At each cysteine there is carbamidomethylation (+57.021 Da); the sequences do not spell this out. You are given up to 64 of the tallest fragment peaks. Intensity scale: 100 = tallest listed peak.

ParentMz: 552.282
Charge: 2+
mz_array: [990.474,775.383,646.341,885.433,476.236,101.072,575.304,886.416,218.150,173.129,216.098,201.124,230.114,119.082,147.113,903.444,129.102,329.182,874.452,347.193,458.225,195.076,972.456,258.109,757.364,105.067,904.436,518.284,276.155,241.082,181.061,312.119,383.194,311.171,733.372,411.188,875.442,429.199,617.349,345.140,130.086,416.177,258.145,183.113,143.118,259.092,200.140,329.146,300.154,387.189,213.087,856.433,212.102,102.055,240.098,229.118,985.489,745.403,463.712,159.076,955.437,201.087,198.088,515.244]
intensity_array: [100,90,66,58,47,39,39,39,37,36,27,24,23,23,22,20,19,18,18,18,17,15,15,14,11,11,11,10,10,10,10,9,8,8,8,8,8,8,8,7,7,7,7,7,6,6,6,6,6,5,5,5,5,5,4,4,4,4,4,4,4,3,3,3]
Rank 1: ISQEAVEEAK
Estimated confidence: almost certain, 99%
Competing matches: none
Theoretical neutral mass: 1102.5506 Da; Matched intensity: 79%; From protein: Cilia- and flagella-associated protein 36 (Tb10.70.1130, Q38B23); Observed mass: 1102.549 Da; Residues whose order the peaks leave open: none
Peak labels: 147.113 (y1) | 218.150 (y2) | 347.193 (y3) | 476.236 (y4) | 575.304 (y5) | 646.341 (y6) | 775.383 (y7) | 903.444 (y8) | 990.474 (y9) | 201.124 (b2) | 329.182 (b3) | 458.225 (b4) | 886.416 (b8) | 129.102 (y1-H2O) | 130.086 (y1-NH3) | 200.140 (y2-H2O) | 885.433 (y8-H2O) | 972.456 (y9-H2O) | 183.113 (b2-H2O) | 311.171 (b3-H2O) | 173.129 (a2) | 198.088 (SQ-H2O internal) | 201.087 (EA internal) | 216.098 (SQ internal) | 229.118 (VE internal) | 230.114 (QE-CO internal) | 240.098 (QE-H2O internal) | 241.082 (EE-H2O internal) | 258.109 (QE internal) | 259.092 (EE internal) | 300.154 (EAV internal) | 329.146 (QEA internal) | 345.140 (SQE internal) | 416.177 (SQEA internal) | 429.199 (EAVE internal) | 101.072 (immonium Q) | 102.055 (immonium E)

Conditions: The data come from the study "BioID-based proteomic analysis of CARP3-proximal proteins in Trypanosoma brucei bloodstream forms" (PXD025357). The sample under study is from Trypanosoma brucei. Conditions of this sample: material: cells; time: bloodstream form. Protein cleavage by trypsin. Measured on Q Exactive. Multiply charged fragments may be listed at their singly charged m/z, since the data were charge-deconvoluted.